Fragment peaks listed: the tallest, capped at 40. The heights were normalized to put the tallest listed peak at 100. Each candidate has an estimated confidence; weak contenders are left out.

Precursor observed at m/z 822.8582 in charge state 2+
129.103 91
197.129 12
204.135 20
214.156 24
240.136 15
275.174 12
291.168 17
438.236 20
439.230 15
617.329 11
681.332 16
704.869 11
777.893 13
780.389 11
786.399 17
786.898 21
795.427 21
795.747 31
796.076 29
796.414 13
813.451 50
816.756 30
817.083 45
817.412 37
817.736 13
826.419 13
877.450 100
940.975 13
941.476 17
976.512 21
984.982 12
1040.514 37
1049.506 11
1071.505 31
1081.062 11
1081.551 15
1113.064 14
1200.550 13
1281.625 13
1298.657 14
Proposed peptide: GGSDQEGGMASMVYAGK
Estimated probability: 90%
Mods: none | Elemental formula: C66H105N19O26S2 | Calculated monoisotopic mass: 1643.6920 Da | Precursor error: +6.0 ppm | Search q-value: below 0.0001 | Source protein: M20/DapE protein YgeY (DEACI_0290, A0A8S0W5B2) | Taxon: Acididesulfobacillus acetoxydans | Precursor neutral mass: 1643.702 Da | Residues the ladder does not order: G1-Q5, G7-M9, A10-V13, G16-K17
What each peak is: 204.135 y2 | 275.174 y3 | 438.236 y4 | 826.419 y8 | 1071.505 y11 | 1200.550 y12 | 129.103 y1-H2O
Probably mixed in: QLKESPWASAAEKYPVGSM[+15.9949]VSGK (3+, m/z 822.75): 291.168 y3 | 681.332 y7 | 877.450 y9 | 1040.514 y10

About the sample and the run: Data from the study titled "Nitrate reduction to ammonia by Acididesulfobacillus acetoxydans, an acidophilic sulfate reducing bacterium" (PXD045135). Taxonomy: Acididesulfobacillus acetoxydans. Conditions of this sample: strain: DSM 29876; material: cells; medium: anoxic basal medium with glycerol and yeast extract; time: mid-exponential phase; treatment: sulfate as electron acceptor (20 mM sulfate). Digestion of the proteins employed trypsin. Instrument = Orbitrap Exploris 480; fragmentation = HCD.